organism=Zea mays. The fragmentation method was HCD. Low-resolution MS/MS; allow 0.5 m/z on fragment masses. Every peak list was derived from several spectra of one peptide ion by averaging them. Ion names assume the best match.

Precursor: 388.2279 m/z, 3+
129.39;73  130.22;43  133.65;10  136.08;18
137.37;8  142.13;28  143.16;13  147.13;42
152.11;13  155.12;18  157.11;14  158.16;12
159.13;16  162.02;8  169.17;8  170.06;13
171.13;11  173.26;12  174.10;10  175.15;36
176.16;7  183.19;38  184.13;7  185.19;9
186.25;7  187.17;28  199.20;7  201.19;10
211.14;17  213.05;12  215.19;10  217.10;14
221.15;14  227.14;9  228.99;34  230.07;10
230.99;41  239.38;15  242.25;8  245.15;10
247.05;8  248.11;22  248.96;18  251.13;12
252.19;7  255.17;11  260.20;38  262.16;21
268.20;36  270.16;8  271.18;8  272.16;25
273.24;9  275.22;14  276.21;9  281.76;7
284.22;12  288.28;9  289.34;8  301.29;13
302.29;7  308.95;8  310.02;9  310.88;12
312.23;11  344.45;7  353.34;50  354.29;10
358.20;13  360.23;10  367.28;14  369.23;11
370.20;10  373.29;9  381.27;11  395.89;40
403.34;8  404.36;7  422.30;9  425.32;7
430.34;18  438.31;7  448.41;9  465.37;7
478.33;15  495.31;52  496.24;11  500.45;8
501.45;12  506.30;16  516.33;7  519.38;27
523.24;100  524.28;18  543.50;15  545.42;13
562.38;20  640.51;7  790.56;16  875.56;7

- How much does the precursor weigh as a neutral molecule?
  1161.662 Da, from (m/z − 1.00728) × 3.

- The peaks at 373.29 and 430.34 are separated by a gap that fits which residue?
  The difference is 57.05, which corresponds to glycine (G), residue mass 57.02.

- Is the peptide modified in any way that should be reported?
  Negative.

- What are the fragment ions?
  b4 523.24
y1 147.13
b7++ 395.89
y2 260.20
b2 or y5++ 272.16
b4++ 262.16
y4 430.34
b4 isotope 524.28
b6++ 367.28
a3 or b6-H2O++ 358.20
b5++ 310.88
y3 373.29
y2-H2O 242.25
y6 640.51

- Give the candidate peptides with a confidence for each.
  RDNHPLGILK
Posterior probability: 99%

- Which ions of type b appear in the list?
  b4, b5, b6 and b7.

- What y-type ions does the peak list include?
  y1, y2, y3, y4 and y6.